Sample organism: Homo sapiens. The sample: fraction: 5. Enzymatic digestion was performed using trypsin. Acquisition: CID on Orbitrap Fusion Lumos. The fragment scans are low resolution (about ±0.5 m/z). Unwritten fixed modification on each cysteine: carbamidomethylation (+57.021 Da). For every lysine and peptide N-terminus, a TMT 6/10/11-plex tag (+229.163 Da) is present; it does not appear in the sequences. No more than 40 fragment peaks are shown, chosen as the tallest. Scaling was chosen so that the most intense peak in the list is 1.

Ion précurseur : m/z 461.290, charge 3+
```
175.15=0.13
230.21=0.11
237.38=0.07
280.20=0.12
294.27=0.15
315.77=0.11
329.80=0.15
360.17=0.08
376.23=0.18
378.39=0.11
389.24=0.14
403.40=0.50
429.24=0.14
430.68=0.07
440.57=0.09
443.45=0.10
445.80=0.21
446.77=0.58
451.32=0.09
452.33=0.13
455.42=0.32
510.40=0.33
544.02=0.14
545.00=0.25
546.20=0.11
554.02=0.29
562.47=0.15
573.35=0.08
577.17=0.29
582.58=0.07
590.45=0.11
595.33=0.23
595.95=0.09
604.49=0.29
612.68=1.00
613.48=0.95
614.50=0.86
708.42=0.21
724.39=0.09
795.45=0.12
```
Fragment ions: {"y1+": 175.15, "b1++": 294.27, "b2++": 329.80, "b3++": 403.40, "p-H2O+++": 455.42, "b5++": 510.40, "b6-H2O++": 545.00, "b6++": 554.02, "y5+": 577.17, "b7++": 604.49, "y6+": 724.39, "y7+": 795.45}
Putative peptide: KAFITSTR (99%)
Modified residues: only the fixed ones
Monoisotopic mass: 1380.8495 Da
Source protein: Syntaxin-6 (STX6, O43752)
Residues: 89-96
Species: Homo sapiens